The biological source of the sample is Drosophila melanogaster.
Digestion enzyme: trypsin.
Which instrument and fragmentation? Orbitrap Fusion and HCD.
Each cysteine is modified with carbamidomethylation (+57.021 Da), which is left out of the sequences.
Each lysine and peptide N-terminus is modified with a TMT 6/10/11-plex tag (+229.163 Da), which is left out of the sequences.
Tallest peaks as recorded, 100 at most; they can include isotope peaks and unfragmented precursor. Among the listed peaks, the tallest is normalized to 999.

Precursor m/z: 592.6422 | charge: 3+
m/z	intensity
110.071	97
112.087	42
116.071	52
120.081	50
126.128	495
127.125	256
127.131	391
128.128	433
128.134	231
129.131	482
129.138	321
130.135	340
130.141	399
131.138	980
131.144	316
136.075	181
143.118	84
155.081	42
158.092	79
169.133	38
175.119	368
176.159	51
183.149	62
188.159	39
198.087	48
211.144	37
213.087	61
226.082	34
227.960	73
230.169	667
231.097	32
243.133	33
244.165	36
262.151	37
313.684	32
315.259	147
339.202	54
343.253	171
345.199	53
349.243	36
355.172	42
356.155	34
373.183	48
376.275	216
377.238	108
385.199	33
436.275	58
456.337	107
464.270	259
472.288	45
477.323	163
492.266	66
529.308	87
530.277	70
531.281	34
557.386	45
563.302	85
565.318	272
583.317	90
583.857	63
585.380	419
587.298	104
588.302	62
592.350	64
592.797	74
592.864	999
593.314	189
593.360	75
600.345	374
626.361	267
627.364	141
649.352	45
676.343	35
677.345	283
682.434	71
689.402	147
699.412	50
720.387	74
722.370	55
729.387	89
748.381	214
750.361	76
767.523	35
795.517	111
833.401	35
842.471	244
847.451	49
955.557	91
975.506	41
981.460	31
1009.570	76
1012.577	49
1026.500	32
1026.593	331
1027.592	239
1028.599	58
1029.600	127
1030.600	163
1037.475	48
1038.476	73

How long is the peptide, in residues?
15 residues.

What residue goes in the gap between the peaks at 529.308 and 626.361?
Spacing 97.053 -> proline (P), residue mass 97.053.

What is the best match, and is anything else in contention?
NADGYTEGIPGPVTR - near certain, 99%

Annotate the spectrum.
Imm-R-NH3 112.087 | reporter 126.128 | reporter 127.125 | reporter 127.131 | reporter 128.128 | reporter 128.134 | reporter 129.131 | reporter 129.138 | reporter 130.135 | reporter 130.141 | reporter 131.138 | reporter 131.144 | Imm-Y 136.075 | y1-NH3 158.092 | y1 175.119 | intact tag 230.169 | y6++ 313.684 | y4 472.288 | y5 529.308 | b3 530.277 | b3 M+1 531.281 | b4 587.298 | b4 M+1 588.302 | y6 626.361 | y6 M+1 627.364 | a5 722.370 | b5 750.361 | b6-H2O 833.401 | b8 1037.475

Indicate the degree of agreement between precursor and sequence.
The deviation from the calculated m/z of 592.6424 is -0.3 ppm.

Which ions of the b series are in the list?
b3, b4, b5 and b8.

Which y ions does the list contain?
y1, y4, y5 and y6.

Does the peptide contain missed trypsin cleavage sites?
No.